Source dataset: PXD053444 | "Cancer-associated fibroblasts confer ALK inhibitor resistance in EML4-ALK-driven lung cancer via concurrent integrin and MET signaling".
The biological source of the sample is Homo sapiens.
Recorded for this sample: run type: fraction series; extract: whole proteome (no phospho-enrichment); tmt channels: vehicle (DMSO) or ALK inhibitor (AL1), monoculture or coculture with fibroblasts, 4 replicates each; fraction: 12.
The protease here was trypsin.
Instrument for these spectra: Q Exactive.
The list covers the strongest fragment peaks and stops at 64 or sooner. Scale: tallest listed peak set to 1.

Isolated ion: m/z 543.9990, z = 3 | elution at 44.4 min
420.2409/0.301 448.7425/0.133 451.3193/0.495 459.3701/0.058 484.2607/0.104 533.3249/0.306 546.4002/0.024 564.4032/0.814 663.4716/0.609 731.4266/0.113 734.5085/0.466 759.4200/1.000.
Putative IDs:
1. (tmtpro)-DLPEHAVLK(tmtpro) (confidence 0.99)
Modified residues: a TMTpro tag on the N-terminus and a TMTpro tag on K9
Molecular formula: C62[13C]14H126N14[15N]4O20
Error: +0.3 ppm
Source protein: Heterogeneous nuclear ribonucleoprotein U (HNRNPU, Q00839)
Location: 627-635
Precursor neutral mass: 1628.975 Da
Peak identities:
y1 +K(tmtpro) 451.3193
y2 +L 564.4032
y3 +V 663.4716
y4 +A 734.5085
b1 +(tmtpro)-D 420.2409
b2 +L 533.3249
b4 +PE 759.4200
b5 2+ +H 448.7425
b6 2+ +A 484.2607
a4 731.4266